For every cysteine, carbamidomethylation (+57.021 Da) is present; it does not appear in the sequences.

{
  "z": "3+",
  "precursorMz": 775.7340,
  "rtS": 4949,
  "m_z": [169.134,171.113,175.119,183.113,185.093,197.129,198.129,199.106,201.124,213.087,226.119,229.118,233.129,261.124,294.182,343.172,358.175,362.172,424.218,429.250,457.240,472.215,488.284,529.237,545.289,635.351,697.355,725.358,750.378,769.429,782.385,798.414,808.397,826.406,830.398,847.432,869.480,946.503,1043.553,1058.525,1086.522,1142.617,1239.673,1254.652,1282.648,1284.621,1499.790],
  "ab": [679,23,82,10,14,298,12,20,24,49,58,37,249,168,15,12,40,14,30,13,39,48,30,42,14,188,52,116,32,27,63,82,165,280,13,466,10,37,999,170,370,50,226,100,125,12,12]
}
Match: ARDEGPVTPYPVPVPDFALER (99%)
Elemental formula: C106H161N27O32
Mass error: +0.0 ppm
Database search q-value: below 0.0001
Precursor neutral mass: 2324.180 Da
Order not fixed by the main ion series: A1-D3, P6-V7, P9-Y10, A18-E20
Labelled peaks:
mz,ion
169.134,internal PV-CO
171.113,internal TP-CO
175.119,y1
183.113,internal VT-H2O
185.093,internal PD-CO
197.129,internal PV
199.106,internal TP
201.124,internal VT
213.087,internal PD
233.129,internal PY-CO
261.124,internal PY
294.182,internal PVP
343.172,b3
358.175,internal PYP
362.172,internal TPY
424.218,y7++
472.215,b4
488.284,y4
529.237,b5
635.351,y5
725.358,b7
750.378,y6
798.414,a8
808.397,b8-H2O
826.406,b8
830.398,y7-NH3
847.432,y7
946.503,y8
1043.553,y9
1058.525,a10
1086.522,b10
1142.617,y10
1239.673,y11
1254.652,a12
1282.648,b12
1499.790,y13

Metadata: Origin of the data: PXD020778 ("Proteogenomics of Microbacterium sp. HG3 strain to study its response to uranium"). Source species: Microbacterium sp. Proteins were separated by SDS-PAGE, gel bands were excised and digested with trypsin, and peptides were analysed by nanoLC-MS/MS with a 180-min gradient on a Q Exactive HF. The sample: strain: HG3. Enzyme used for proteolysis: trypsin. Instrument | Q Exactive HF.